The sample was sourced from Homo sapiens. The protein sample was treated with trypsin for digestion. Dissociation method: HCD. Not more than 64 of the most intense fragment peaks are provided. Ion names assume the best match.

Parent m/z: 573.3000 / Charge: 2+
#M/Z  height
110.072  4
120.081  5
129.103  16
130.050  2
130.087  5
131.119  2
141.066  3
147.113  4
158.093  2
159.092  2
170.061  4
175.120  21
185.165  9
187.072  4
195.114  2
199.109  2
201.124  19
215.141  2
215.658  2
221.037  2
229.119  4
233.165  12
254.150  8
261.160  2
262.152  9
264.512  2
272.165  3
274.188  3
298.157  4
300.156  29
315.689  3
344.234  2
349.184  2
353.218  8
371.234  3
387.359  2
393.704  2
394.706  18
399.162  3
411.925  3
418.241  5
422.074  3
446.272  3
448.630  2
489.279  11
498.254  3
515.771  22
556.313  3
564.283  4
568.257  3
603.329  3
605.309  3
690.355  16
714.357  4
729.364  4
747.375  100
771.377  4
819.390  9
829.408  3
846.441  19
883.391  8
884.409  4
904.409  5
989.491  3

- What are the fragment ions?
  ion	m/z
y1-NH3	158.093
y1	175.120
b2	187.072
internal DL-CO	201.124
internal DL	229.119
y2	262.152
b3	300.156
y4	418.241
y5	489.279
y7	690.355
y8-H2O	729.364
y8	747.375
y9	846.441

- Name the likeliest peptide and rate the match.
  ADLVGSNAGVSR, 99%

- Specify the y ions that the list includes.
  y1, y2, y4, y5, y7, y8 and y9.